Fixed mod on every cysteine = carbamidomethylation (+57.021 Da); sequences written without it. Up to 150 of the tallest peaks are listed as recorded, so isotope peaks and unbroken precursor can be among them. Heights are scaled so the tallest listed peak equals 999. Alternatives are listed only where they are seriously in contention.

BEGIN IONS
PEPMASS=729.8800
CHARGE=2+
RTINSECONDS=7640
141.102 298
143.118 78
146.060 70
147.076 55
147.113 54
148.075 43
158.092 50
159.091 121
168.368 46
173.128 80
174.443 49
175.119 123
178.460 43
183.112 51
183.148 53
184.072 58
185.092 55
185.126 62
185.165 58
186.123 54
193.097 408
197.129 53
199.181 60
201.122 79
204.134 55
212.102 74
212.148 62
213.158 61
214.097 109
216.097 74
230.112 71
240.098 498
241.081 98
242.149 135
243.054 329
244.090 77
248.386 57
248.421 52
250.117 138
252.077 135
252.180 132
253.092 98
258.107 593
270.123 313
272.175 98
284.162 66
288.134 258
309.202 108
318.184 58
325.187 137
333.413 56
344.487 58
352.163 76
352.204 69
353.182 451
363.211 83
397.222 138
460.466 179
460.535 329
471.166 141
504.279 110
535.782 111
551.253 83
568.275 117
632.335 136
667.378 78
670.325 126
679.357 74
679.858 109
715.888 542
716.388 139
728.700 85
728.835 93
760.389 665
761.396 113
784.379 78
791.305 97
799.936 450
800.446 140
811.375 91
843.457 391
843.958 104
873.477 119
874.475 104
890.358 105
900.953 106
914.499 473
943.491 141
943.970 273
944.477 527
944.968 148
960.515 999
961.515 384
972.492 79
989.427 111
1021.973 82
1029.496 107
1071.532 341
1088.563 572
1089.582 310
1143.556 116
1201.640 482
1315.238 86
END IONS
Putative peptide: Q[+0.9840]QIQSIQQSIER
Conf.: probable, 95%
Mods: deamidation on Q1 | Molecular formula: C60H103N19O23 | Theoretical neutral mass: 1457.7474 Da | Matched intensity: 37% | Source protein: NHP2-like protein 1 (SNU13, P55769) | Order not fixed by the main ion series: Q1-Q2, S9-E11
What each peak is: y8 at 960.515; y6 at 760.389; b2 at 258.107; y9 at 1088.563; b2-H2O at 240.098; y10 at 1201.640; b3-H2O at 353.182; y8+i at 961.515; y9-NH3 at 1071.532; y8-NH3 at 943.491; y5 at 632.335; y1 at 175.119; y7 at 873.477; b5-H2O at 568.275; y6+i at 761.396; y9-H2O(2+) at 535.782; y4 at 504.279; y7+i at 874.475; b2-NH3 at 241.081; a2 at 230.112; y1-NH3 at 158.092

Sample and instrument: Source organism: Homo sapiens. The study develops improved snoRNA-based (47snoMEN) vectors for gene knock-down and protein replacement in human cells. SILAC proteomics compared the steady-state proteome of a stable U2OS GFP-SMN1 protein replacement line made with the 47snoMEN vector against the parental U2OS line, in three independent experiments with peptide fractionation. The sample: strain: U2OS; material: whole cell lysate; method: SILAC (light vs heavy arginine), Q Exactive Top10 DDA. The sample was digested using trypsin. Spectra were acquired by HCD fragmentation.